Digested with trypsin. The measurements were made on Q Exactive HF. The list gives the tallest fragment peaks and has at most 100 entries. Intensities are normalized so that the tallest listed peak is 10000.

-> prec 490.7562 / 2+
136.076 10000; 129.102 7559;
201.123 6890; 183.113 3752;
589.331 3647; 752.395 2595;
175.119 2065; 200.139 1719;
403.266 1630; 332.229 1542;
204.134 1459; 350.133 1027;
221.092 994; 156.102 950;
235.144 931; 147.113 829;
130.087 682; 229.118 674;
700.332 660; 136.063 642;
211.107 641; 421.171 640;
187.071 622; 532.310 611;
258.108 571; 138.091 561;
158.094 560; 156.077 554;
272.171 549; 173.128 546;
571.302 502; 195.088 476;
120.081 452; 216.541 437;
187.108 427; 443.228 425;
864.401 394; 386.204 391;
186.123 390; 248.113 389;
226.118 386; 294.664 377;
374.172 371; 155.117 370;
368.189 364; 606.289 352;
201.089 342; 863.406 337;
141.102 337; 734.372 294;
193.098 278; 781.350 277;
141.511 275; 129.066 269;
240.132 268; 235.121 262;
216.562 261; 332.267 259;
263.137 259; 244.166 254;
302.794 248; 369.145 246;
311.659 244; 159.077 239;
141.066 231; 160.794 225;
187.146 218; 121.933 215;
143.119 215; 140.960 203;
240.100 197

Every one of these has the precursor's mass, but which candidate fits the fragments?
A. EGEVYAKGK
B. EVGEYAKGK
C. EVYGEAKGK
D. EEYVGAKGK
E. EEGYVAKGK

Final answer: C, EVYGEAKGK.

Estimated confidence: confident, 99%
Fragment matches:
136.076,Imm-Y
129.102,y1-H2O
201.123,a2
589.331,y6
752.395,y7
200.139,internal-AK
403.266,y4
332.229,y3
204.134,y2
350.133,internal-YGE
221.092,internal-YG
235.144,internal-VY-CO
147.113,y1
130.087,y1-NH3
229.118,b2
211.107,b2-H2O
421.171,internal-YGEA
187.071,internal-GE
532.310,y5
258.108,internal-GEA
187.108,y2-NH3
386.204,internal-GEAK
186.123,y2-H2O
374.172,b3-H2O
368.189,y7-NH3^2
201.089,internal-EA
193.098,internal-YG-CO
263.137,internal-VY
159.077,internal-GE-CO
240.100,internal-GEA-H2O